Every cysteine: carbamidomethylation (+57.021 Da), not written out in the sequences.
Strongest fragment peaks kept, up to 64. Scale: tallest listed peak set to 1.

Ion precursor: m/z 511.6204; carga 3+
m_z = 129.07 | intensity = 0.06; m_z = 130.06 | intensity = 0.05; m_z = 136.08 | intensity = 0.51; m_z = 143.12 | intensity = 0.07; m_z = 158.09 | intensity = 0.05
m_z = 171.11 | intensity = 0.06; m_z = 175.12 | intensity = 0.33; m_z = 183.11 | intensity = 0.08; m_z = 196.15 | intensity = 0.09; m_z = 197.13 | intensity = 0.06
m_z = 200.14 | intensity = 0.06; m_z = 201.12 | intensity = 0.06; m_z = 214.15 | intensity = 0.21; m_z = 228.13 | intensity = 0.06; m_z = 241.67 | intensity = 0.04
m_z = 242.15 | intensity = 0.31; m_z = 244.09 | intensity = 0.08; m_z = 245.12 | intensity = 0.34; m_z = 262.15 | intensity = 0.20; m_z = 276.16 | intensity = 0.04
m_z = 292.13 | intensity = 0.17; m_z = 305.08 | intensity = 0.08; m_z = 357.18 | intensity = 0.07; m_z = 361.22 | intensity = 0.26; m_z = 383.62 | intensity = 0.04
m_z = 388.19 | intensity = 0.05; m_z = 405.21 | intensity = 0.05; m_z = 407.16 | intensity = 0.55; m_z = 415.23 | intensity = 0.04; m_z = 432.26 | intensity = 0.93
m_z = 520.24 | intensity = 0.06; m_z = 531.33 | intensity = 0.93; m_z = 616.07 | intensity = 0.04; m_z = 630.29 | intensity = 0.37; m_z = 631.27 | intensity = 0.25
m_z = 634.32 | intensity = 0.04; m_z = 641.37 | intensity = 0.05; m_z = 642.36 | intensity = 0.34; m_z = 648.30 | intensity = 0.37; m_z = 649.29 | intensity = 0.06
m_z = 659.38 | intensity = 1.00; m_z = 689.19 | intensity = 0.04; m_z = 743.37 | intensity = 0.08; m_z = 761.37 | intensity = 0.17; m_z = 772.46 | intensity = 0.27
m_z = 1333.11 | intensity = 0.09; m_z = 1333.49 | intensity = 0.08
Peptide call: QIYQDIIQVAVSR (confidence 0.99)
Molecular formula: C68H113N19O21; Cleavages seen: 10 of 12; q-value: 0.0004; Protein: NAD-specific glutamate dehydrogenase (SMACR_01896, A0A8S8ZTD9); Measured neutral mass: 1531.839 Da
Interpreted peaks: 136.08 [imm Y], 143.12 [int(VA-CO)], 158.09 [y1-NH3], 171.11 [int(VA)], 175.12 [y1], 200.14 [int(QV-CO)], 214.15 [a2], 228.13 [int(QV)], 242.15 [b2], 244.09 [int(QD)], 245.12 [y2-NH3], 262.15 [y2], 292.13 [int(YQ)], 357.18 [int(QDI)], 361.22 [y3], 388.19 [b3-NH3], 405.21 [b3], 407.16 [int(YQD)], 415.23 [y4-NH3], 432.26 [y4], 520.24 [int(IYQD)], 531.33 [y5], 630.29 [b5-H2O], 631.27 [b5-NH3], 641.37 [y6-H2O], 642.36 [y6-NH3], 648.30 [b5], 659.38 [y6], 743.37 [b6-H2O], 761.37 [b6], 772.46 [y7]

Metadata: The sample derives from Sordaria macrospora. The peptides come from proteins digested with trypsin. Spectra from Q Exactive HF, fragmentation method HCD.